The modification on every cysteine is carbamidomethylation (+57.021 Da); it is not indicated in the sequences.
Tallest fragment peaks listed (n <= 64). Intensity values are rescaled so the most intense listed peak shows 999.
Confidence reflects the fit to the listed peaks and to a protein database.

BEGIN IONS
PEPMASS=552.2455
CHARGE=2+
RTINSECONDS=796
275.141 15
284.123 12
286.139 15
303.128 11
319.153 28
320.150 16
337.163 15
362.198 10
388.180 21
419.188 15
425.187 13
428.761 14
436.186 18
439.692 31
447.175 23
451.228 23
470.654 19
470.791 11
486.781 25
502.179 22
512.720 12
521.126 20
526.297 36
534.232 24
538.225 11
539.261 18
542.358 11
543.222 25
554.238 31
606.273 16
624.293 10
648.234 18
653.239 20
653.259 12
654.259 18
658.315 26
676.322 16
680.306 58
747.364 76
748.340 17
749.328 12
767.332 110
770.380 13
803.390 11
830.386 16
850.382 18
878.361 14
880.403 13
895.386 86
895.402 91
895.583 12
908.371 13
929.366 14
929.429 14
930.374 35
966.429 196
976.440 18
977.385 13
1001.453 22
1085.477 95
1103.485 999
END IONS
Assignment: HAQSGGDFER
Probability correct: 0.99
Elemental formula: C45H66N16O17 | Calculated mass: 1102.4792 Da | Error: -2.5 ppm | Intensity explained: 60% | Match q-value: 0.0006 | Protein match: Phosphohistidine phosphatase SixA (sixA, A0A0H3C5R5) | Residues: 15-24
Ions assigned: 1103.485 is precursor, 966.429 is y9, 767.332 is y7, 895.386 is y8, 680.306 is y6, 439.692 is y8-NH3^2, 319.153 is b3-H2O, 451.228 is y3, 337.163 is b3, 878.361 is y8-NH3, 929.366 is b9, 653.259 is b7, 749.328 is y7-H2O

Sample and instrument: Species: Caulobacter vibrioides NA1000. The sample: strain: NA1000; medium: PYE. Digestion enzyme: trypsin. Measurements were performed with timsTOF Pro as the instrument.